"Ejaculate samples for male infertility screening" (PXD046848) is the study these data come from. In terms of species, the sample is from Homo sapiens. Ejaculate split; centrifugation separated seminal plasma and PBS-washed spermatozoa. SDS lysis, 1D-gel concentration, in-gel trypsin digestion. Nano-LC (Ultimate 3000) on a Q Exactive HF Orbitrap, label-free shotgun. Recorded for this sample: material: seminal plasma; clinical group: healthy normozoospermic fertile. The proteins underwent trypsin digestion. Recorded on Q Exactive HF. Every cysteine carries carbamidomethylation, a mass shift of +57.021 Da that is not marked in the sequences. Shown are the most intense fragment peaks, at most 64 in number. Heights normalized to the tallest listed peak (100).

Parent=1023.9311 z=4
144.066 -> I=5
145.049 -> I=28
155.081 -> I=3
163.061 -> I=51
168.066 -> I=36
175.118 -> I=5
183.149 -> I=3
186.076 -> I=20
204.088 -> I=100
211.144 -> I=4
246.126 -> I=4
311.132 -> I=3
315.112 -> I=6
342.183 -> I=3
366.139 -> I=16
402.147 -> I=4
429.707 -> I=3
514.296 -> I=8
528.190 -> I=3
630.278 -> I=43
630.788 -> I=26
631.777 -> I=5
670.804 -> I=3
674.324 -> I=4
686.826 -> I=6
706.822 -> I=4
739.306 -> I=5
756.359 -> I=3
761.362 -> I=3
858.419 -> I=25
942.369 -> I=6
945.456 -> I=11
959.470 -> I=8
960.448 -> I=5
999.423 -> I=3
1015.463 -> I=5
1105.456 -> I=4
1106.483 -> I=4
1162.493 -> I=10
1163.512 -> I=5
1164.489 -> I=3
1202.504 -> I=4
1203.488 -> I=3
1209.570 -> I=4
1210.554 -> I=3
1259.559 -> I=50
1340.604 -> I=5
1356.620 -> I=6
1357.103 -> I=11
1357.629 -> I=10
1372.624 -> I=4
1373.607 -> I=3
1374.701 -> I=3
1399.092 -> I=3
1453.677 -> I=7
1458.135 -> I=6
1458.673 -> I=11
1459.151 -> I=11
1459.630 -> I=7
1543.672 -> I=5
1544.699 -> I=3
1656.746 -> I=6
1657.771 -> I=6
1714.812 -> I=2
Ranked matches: {"N[Glycan:HexNAc2Hex6]ETQHEPYPLMLPGCSPSCPLER at M+2": 0.90}
Mods: an N-glycan of composition HexNAc2Hex6 on N1
Calculated mass: 4089.6899 Da
Explained intensity: 63%
From protein: Prostatic acid phosphatase (ACP3, P15309)
Measured neutral mass: 4091.695 Da (M+2 peak)
Residues whose order the peaks leave open: N1-E6, P7-Y8, P9-L10, P20-E22
Ion assignments:
* 204.088 = HexNAc oxonium
* 1259.559 = y11
* 630.278 = y11 2+
* 168.066 = HexNAc-2H2O oxonium
* 858.419 = y7
* 186.076 = HexNAc-H2O oxonium
* 366.139 = HexHexNAc oxonium
* 945.456 = y8
* 1162.493 = y10
* 514.296 = y4
* 1453.677 = b12
* 1458.135 = Y1 2+
* 1356.620 = Y0 2+
* 686.826 = y12 2+
* 315.112 = int. PGC
* 1340.604 = b11
* 175.118 = y1
* 739.306 = b6
* 144.066 = HexNAc fragment oxonium
* 402.147 = int. PGCS
* 211.144 = int. PL
* 1209.570 = b10
* 1372.624 = y12
* 674.324 = y5
* 1105.456 = y9
* 342.183 = int. PLM
* 999.423 = b8
* 429.707 = y7 2+
* 670.804 = b11 2+
* 155.081 = int. PG
* 183.149 = int. PL-CO
* 761.362 = y6
* 528.190 = Hex2HexNAc oxonium